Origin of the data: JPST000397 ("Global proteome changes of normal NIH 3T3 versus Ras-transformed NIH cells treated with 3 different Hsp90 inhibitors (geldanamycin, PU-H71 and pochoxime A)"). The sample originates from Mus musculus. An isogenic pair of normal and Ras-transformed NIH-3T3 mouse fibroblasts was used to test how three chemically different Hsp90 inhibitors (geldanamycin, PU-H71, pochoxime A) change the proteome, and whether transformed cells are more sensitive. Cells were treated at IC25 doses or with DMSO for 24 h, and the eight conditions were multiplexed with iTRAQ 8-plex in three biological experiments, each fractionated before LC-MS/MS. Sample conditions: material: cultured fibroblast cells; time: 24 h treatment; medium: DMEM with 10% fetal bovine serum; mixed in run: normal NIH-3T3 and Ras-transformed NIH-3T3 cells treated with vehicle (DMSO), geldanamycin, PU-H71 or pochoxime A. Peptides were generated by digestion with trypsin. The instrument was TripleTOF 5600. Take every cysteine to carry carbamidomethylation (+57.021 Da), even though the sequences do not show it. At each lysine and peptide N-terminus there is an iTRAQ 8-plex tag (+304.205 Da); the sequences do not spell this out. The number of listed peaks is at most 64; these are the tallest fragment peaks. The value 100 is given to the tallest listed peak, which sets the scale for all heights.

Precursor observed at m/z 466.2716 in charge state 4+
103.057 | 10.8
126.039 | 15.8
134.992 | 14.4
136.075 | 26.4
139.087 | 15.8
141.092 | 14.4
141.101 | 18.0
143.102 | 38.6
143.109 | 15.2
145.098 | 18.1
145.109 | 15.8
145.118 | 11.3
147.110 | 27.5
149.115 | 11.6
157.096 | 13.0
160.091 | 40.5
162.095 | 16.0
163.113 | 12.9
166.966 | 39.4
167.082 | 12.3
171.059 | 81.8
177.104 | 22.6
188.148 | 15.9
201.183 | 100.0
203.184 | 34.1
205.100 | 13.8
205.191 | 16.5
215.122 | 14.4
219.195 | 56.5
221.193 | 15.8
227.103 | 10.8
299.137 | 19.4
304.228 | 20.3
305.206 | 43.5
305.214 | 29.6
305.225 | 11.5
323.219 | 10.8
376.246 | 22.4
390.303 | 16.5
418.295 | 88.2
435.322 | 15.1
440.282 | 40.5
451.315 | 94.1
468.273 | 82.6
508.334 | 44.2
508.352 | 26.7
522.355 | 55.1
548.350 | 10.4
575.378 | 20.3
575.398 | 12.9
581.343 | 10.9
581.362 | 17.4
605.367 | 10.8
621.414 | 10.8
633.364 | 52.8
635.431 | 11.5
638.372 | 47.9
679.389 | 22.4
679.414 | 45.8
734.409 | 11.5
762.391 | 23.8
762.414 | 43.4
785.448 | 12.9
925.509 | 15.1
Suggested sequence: YLGFGTPSNLGK - 0.99
Modifications: only the fixed ones
Chemical formula: C72[13C]14H136N20[15N]2O23
Mass error: +0.7 ppm
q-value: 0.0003
Protein match: ATP-dependent clpX-like chaperone, mitochondrial (Clpx, Q9JHS4)
Protein positions: 439-450
Measured neutral mass: 1861.057 Da
Order taken from the database: G5-N9
Explained peaks: 136.08 = imm. Y, 440.28 = a1, 451.32 = y1, 468.27 = b1, 508.33 = y2, 581.36 = b2, 621.41 = y3, 638.37 = b3, 785.45 = b4, 925.51 = b6-H2O